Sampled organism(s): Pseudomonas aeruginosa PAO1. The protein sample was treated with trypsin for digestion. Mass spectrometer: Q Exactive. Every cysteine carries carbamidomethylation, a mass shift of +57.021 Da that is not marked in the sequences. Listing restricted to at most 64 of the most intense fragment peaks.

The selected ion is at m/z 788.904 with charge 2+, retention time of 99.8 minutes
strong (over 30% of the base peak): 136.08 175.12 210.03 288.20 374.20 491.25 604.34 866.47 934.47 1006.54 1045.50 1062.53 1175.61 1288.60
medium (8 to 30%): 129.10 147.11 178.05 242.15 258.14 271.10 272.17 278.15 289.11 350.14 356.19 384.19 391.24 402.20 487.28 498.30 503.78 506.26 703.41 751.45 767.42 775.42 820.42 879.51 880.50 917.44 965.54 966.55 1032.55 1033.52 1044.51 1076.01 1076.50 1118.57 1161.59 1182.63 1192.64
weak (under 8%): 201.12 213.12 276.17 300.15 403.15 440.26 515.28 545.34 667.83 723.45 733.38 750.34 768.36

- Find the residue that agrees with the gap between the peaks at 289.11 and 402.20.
  The match is leucine or isoleucine (L/I): gap 113.09, residue mass 113.08.

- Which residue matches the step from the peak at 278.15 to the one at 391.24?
  The gap comes to 113.09. The residue that fits is leucine or isoleucine (L/I), residue mass 113.08.

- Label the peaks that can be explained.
  129.10: y1-H2O
147.11: y1
258.14: internal SGL
271.10: b4-H2O
278.15: y2
289.11: b4
356.19: internal LQN
374.20: a5
384.19: b5-H2O
391.24: y3
402.20: b5
506.26: y4
515.28: b6
820.42: y7
917.44: y8-NH3
934.47: y8
1044.51: y9-H2O
1045.50: y9-NH3
1062.53: y9
1175.61: y10

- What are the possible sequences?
  GSSGLLQNSNLDLMK, 99%
Apparently also in the isolation window: VRIEPGVQSNTSEVYVLSQTR/3 at m/z 788.08, with y1 175.12, y4 491.25, b4 498.30, y5 604.34, y6 703.41, b7 751.45, y7 866.47, y8 965.54